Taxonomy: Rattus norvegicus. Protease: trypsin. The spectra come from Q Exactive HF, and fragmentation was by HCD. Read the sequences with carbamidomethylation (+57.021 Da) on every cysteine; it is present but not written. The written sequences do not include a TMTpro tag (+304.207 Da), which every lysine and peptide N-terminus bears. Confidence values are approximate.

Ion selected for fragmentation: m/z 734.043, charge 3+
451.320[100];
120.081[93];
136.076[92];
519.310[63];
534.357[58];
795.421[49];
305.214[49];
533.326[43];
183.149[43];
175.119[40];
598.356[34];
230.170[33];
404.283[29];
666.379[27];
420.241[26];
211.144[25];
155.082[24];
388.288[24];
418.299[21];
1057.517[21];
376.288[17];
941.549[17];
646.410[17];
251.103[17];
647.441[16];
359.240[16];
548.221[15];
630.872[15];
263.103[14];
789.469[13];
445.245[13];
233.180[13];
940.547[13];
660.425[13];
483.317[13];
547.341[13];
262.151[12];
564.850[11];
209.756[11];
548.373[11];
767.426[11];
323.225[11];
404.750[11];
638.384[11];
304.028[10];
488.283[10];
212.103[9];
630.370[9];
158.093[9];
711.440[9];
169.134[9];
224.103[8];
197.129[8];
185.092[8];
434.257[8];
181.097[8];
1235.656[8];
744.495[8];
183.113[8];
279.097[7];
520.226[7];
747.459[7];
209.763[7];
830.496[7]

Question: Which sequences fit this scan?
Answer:
1. VDFEFDYDGPLM[Oxidation]K - high, 99%

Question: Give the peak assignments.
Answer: 120.081 imm(F), 136.076 imm(Y), 155.082 int. GP, 183.149 int. PL-CO, 211.144 int. PL, 251.103 int. DY-CO, 263.103 int. DF, 279.097 int. DY, 305.214 intact tag, 376.288 a1, 404.283 b1, 404.750 y4^2, 451.320 y1, 519.310 b2, 534.357 y2-CH4SO, 598.356 y2, 638.384 a3, 647.441 y3-CH4SO, 666.379 b3, 711.440 y3, 744.495 y4-CH4SO, 767.426 a4, 795.421 b4, 1057.517 b6

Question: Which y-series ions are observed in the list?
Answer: y1, y2, y3 and y4.

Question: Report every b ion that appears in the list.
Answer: b1, b2, b3, b4 and b6.